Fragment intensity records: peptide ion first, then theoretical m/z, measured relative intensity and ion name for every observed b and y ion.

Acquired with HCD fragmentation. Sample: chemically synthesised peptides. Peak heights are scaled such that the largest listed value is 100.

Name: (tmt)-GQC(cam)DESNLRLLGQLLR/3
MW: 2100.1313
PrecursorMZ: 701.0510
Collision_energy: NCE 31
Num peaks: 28
175.1190 79 y1
287.1917 6 b1
288.2030 5 y2
401.2871 3 y3
415.2502 9 b2
484.8218 1 y8^2
529.3456 3 y4
541.3638 8 y9^2
575.2809 6 b3
586.3671 28 y5
598.3853 2 y10^2
641.9013 60 y11^2
645.3089 20 b9^2
690.3079 76 b4
699.4512 17 y6
706.4226 100 y12^2
758.3930 10 b11^2
786.9037 9 b12^2
812.5353 24 y7
819.3505 31 b5
843.9514 6 y14^2
850.9330 40 b13^2
906.3824 8 b6
907.4750 37 b14^2
907.9807 46 y15^2
964.0171 42 b15^2
1020.4254 14 b7
1133.5094 3 b8

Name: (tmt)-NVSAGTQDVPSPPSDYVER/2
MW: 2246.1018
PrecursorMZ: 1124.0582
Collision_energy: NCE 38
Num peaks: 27
175.1190 42 y1
304.1616 7 y2
344.2131 100 b1
403.2299 6 y3
443.2816 55 b2
530.3136 50 b3
566.2933 89 y4
601.3507 24 b4
658.3721 15 b5
681.3203 5 y5
759.4199 11 b6
768.3522 2 y6
865.4050 5 y7
887.4784 7 b7
962.4578 23 y8
1002.5054 67 b8
1049.4899 5 y9
1101.5737 18 b9
1146.5426 37 y10
1198.6266 2 b10
1245.6110 32 y11
1285.6586 5 b11
1360.6379 4 y12
1488.6965 2 y13
1589.7441 1 y14
1646.7656 2 y15
1804.8348 2 y17

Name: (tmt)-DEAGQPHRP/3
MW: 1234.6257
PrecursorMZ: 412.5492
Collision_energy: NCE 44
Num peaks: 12
116.0706 7 y1
205.1190 8 y3^2
253.6453 6 y4^2
272.1717 19 y2
345.1971 61 b1
409.2306 58 y3
474.2397 100 b2
506.2834 34 y4
545.2769 34 b3
602.2983 23 b4
691.3634 1 y6
730.3569 2 b5

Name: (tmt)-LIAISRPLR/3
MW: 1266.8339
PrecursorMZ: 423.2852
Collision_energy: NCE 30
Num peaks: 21
175.1190 46 y1
193.1315 7 y3^2
271.1821 3 y4^2
288.2030 4 y2
314.6981 4 y5^2
343.2543 24 b1
371.2401 3 y6^2
385.2558 45 y3
406.7587 5 y7^2
442.3000 18 b6^2
456.3383 42 b2
463.3007 20 y8^2
490.8264 4 b7^2
527.3754 100 b3
541.3569 3 y4
547.3684 25 b8^2
628.3889 4 y5
640.4595 16 b4
727.4915 5 b5
812.5101 3 y7
925.5942 3 y8

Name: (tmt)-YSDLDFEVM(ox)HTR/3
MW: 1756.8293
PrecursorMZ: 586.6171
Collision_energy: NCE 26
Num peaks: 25
175.1190 10 y1
207.1164 4 y3^2
276.1666 11 y2
280.6341 7 y4^2
330.1683 16 y5^2
393.2336 1 b1
394.6896 6 y6^2
413.2256 20 y3
468.2238 40 y7^2
480.2656 2 b2
525.7373 7 y8^2
560.2609 29 y4
595.2925 42 b3
659.3293 30 y5
708.3766 22 b4
741.8423 5 b10^2
788.3719 21 y6
792.3661 3 b11^2
823.4035 100 b5
935.4404 8 y7
970.4719 23 b6
1050.4673 5 y8
1099.5145 27 b7
1198.5829 3 b8
1345.6183 3 b9

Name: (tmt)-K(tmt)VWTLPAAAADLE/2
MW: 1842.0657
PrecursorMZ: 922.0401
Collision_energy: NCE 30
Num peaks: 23
148.0604 2 y1
261.1445 5 y2
518.2457 1 y5
587.4281 3 b1
589.2828 1 y6
592.3838 3 b6^2
627.9023 20 b7^2
663.4209 35 b8^2
686.4965 4 b2
698.9395 40 b9^2
734.4580 21 b10^2
757.3727 10 y8
791.9715 100 b11^2
848.5135 14 b12^2
870.4567 1 y9
872.5758 3 b3
973.6235 8 b4
1086.7075 23 b5
1254.7975 4 b7
1325.8346 4 b8
1396.8717 3 b9
1467.9088 1 b10
1582.9358 2 b11

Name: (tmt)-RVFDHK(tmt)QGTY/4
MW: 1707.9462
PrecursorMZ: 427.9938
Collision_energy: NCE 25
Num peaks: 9
182.0812 88 y1
283.1288 25 y2
295.5028 21 b5^3
374.2212 62 b4^2
414.5888 100 b6^3
442.7506 8 b5^2
457.2750 67 b7^3
476.2822 67 b8^3
509.9647 42 b9^3

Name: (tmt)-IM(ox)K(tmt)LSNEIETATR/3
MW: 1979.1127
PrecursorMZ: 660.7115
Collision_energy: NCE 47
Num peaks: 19
175.1190 100 y1
276.1666 14 y2
343.2543 49 b1
347.2037 18 y3
424.2774 7 b3^2
448.2514 54 y4
480.8195 3 b4^2
490.2897 1 b2
524.3354 2 b5^2
577.2940 13 y5
581.3569 5 b6^2
645.8782 7 b7^2
690.3781 19 y6
702.4203 1 b8^2
745.9224 3 y11^2
819.4207 6 y7
933.4636 8 y8
1020.4956 11 y9
1133.5797 8 y10

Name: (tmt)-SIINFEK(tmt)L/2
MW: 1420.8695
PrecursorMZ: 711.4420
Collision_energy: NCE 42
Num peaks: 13
317.2022 100 b1
430.2863 83 b2
489.3598 41 y2
543.3704 48 b3
618.4024 22 y3
645.8947 7 b7^2
657.4133 54 b4
765.4708 20 y4
804.4817 18 b5
879.5137 35 y5
933.5243 22 b6
992.5978 20 y6
1105.6819 8 y7